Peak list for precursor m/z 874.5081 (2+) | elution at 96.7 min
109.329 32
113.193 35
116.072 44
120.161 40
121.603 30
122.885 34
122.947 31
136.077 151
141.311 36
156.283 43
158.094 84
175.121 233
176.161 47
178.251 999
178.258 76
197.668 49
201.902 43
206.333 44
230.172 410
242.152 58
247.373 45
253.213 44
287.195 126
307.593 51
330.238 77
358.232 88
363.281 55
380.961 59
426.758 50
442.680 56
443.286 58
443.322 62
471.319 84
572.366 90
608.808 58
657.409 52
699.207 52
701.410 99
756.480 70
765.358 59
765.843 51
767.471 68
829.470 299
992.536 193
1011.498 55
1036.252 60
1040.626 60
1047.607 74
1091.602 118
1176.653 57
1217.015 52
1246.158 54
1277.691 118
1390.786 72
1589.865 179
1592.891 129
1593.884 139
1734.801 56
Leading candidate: [TMT6plex]-GALTEQYVLQQLR
Conf.: confident, 99%
Precursor error: +10.6 ppm | Matched intensity: 45% | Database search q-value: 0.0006 | Species: Desulfitobacterium hafniense | Precursor neutral mass: 1747.002 Da | Order taken from the database: L9-L12
Explained peaks: 136.08 (imm(Y)), 158.09 (y1-NH3), 175.12 (y1), 230.17 (cleaved tag), 287.20 (b1), 330.24 (a2), 358.23 (b2), 443.32 (a3), 471.32 (b3), 572.37 (b4), 657.41 (y5), 701.41 (b5), 756.48 (y6), 829.47 (b6), 992.54 (b7), 1047.61 (y8), 1091.60 (b8), 1176.65 (y9), 1277.69 (y10), 1390.79 (y11)

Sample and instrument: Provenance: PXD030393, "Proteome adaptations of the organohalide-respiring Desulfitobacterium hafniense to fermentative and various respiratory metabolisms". The material is from Desulfitobacterium hafniense DCB-2. Sample details: strain: DCB-2; material: cells; extract: OFF-Gel peptide fraction; fraction: 07. The peptides come from proteins digested with trypsin. MS instrument: Orbitrap Fusion Lumos | fragmentation: HCD.